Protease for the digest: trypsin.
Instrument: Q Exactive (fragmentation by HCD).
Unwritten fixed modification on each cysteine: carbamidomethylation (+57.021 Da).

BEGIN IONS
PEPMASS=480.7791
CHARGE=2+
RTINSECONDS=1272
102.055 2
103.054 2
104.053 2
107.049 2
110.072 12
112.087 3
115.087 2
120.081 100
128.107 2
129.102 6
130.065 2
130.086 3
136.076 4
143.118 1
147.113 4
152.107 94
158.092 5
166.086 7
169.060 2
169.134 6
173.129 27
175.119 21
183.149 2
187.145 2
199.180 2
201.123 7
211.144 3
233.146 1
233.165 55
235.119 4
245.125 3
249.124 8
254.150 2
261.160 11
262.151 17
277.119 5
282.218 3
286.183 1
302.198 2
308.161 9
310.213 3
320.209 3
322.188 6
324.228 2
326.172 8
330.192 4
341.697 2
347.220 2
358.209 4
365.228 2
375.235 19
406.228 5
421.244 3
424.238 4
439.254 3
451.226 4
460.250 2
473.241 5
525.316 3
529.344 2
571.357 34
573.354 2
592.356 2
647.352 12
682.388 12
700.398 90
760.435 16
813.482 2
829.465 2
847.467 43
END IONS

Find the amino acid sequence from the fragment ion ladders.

Given a precursor m/z of 480.7791 and a charge of 2+, the neutral mass equals 959.544 Da.

y series | from C-terminus | start H2O + H+ (19.018):
y1 175.119: +156.101 = R
y2 262.151: +87.032 = S
y3 375.235: +113.084 = L/I
y ion 571.357: +196.122 = maybe P + V; order not shown
y ion 700.398: +129.041 = E
y ion 847.467: +147.069 = F
Whole peptide (MH+) minus the last y ion: 113.08 = L/I

What the steps support is LFE{196.122}LSR; they leave the rest open. Read L as L or I.

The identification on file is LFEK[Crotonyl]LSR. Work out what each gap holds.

196.122: K[Crotonyl], 196.121 by calculation
Calculated mass 959.544 Da; observed 959.544 Da.

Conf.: very strong
Labelled peaks:
* 120.081 = Imm-F
* 700.398 = y5
* 233.165 = a2
* 847.467 = y6
* 571.357 = y4
* 173.129 = int LS-CO
* 175.119 = y1
* 375.235 = y3
* 262.151 = y2
* 682.388 = b5-NH3
* 261.160 = b2
* 308.161 = int EK[Crotonyl]-H2O
* 326.172 = int EK[Crotonyl]
* 249.124 = int FE-CO
* 201.123 = int LS
* 277.119 = int FE
* 473.241 = int FEK[Crotonyl]
* 158.092 = y1-NH3
* 358.209 = y3-NH3
* 424.238 = y6 2+
* 310.213 = int K[Crotonyl]L
* 421.244 = int EK[Crotonyl]L-H2O
* 439.254 = int EK[Crotonyl]L
* 112.087 = Imm-R-NH3
* 245.125 = y2-NH3
* 282.218 = int K[Crotonyl]L-CO
* 102.055 = Imm-E
* 341.697 = b5-NH3 2+
* 286.183 = y4 2+